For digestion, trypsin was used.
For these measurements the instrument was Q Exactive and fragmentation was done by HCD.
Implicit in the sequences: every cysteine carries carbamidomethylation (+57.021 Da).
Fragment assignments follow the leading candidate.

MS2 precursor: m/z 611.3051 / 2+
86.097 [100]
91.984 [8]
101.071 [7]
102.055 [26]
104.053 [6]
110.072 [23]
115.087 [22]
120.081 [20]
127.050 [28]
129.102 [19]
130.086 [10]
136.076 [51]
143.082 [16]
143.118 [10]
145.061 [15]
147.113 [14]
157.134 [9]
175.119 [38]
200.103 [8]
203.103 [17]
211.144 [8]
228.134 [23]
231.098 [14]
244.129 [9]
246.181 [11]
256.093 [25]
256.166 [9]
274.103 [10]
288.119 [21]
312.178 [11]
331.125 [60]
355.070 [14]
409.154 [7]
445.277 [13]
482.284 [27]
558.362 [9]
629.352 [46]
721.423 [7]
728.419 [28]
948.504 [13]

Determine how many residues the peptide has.
10 amino acid residues.

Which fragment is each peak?
175.119 [y_1 +R] | 312.178 [y_2 +H] | 482.284 [y_4 +GL] | 629.352 [y_5 +F] | 728.419 [y_6 +V] | 948.504 [y_8 +GY] | 145.061 [b_1 +(carb)-T] | 274.103 [b_2 +E] | 331.125 [b_3 +G] | 256.093 [b_2-H2O] | 86.097 [immonium L/I] | 102.055 [immonium E] | 110.072 [immonium H] | 120.081 [immonium F] | 136.076 [immonium Y]

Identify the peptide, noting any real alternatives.
(carb)-TEGYVFGLHR, probability 0.90

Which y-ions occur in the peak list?
y1, y2, y4, y5, y6 and y8.

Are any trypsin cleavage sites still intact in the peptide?
There are none.